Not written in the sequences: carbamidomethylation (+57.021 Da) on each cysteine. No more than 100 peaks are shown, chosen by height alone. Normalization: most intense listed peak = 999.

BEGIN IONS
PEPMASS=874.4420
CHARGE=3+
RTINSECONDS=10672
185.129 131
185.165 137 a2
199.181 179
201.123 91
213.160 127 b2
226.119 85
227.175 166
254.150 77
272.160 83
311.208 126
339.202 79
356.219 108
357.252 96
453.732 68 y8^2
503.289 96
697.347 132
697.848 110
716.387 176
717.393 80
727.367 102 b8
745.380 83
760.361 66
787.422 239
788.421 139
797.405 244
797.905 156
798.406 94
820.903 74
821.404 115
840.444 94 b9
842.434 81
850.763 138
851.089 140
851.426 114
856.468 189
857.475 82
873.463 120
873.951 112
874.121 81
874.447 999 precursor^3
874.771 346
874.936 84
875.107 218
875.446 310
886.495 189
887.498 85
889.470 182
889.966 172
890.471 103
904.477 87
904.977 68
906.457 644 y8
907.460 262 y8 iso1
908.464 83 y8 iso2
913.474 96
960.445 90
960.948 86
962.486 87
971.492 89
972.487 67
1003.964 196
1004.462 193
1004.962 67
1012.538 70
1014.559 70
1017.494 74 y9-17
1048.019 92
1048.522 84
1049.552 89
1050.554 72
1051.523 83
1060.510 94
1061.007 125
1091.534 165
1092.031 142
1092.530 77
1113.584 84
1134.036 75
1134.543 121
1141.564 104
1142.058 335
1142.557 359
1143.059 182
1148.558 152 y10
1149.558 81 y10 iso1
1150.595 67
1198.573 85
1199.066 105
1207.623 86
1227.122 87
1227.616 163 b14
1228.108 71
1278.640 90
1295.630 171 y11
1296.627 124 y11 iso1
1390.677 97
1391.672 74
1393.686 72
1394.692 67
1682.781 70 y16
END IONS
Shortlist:
1. VIEAGAN[Deamidated]AIVSGSGVFNQPDYAEAIK (prob. 95%)
Mods: deamidation on N7; Formula: C116H181N29O40; Calculated mass: 2620.3021 Da; Error: +0.8 ppm; Intensity explained: 25%; Backbone bonds with an ion: 8 of 25; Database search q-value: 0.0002; Residues the ladder does not order: V1-I2, E3-A8, S11-G14, N17-Q18, P19-K26

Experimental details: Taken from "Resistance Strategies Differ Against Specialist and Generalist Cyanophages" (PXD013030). Sample conditions: organism: Synechococcus; treatment: cyanophage infection. Digestion enzyme: trypsin. The instrument was Q Exactive, and the fragmentation method was HCD.